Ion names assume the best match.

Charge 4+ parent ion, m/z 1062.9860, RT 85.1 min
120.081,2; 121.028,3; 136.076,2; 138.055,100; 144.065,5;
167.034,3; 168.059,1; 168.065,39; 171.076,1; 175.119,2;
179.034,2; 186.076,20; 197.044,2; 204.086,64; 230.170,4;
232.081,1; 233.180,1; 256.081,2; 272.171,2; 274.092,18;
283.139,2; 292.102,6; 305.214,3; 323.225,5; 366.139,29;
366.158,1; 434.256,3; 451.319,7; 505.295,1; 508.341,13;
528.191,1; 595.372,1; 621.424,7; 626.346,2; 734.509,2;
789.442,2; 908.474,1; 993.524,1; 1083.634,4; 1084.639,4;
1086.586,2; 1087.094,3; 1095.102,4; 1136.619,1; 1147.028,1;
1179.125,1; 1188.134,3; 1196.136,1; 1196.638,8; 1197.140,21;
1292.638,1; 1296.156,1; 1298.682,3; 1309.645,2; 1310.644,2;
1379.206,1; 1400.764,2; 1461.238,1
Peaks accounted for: 136.076 is Y immonium | 138.055 is oxonium HexNAc fragment | 144.065 is oxonium HexNAc fragment | 168.065 is oxonium HexNAc-2H2O | 186.076 is oxonium HexNAc-H2O | 204.086 is oxonium HexNAc | 274.092 is oxonium NeuAc-H2O | 292.102 is oxonium NeuAc | 305.214 is whole tag | 366.139 is oxonium HexHexNAc | 434.256 is b(1) | 451.319 is y(1) | 505.295 is b(2) | 508.341 is y(2) | 528.191 is oxonium Hex2HexNAc | 621.424 is y(3) | 734.509 is y(4) | 789.442 is b(5) | 1083.634 is y(7) | 1084.639 is y(7) 13C | 1095.102 is Y0++ | 1196.638 is Y1++ | 1197.140 is Y1++ 13C | 1379.206 is Y3++ | 1400.764 is y(10)
Candidates:
* (+304.21)-EAGNITTDGYEILGK(+304.21) plus an N-glycan near 2060 Da; its composition is open (0.90)

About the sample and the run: The biological material was derived from Homo sapiens. Protease for the digest: trypsin. These are HCD spectra acquired on Orbitrap Exploris 480.